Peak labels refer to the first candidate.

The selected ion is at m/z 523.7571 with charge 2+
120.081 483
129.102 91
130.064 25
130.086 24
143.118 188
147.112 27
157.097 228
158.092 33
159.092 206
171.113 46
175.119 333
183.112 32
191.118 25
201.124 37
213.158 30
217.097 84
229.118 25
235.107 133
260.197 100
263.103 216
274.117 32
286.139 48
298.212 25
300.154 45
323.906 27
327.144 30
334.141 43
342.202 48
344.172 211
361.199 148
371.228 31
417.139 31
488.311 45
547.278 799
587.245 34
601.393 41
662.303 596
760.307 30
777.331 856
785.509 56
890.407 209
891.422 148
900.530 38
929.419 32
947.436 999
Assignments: y7 = 947.436, y5 = 777.331, y3 = 547.278, y4 = 662.303, y1 = 175.119, b2 = 157.097, y2-NH3 = 344.172, y6 = 890.407, imm(W) = 159.092, int(GI-CO) = 143.118, y2 = 361.199, a2 = 129.102, int(GID) = 286.139, int(GI) = 171.113, int(ID-CO) = 201.124, y1-NH3 = 158.092, y7-H2O = 929.419, int(DDW) = 417.139, y5-NH3 = 760.307, int(ID) = 229.118
Match: VGIDDWWR
Est. probability: 99%
Other contenders: none
Mods: none
Molecular formula: C49H67N13O13
Monoisotopic mass: 1045.4981 Da
Error: +1.4 ppm
Intensity explained: 74%
Bond coverage: 7 of 7
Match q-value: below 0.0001

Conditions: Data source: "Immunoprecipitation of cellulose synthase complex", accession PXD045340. The sample was prepared from Arabidopsis thaliana. Recorded for this sample: material: seedlings; genotype: expressing LTi6b-GFP; treatment: control bait LTi6b-GFP; time: 10 days old; extract: GFP-Trap immunoprecipitation, on-bead trypsin digest. Protein digestion was performed with trypsin. Which instrument and fragmentation? Q Exactive and HCD.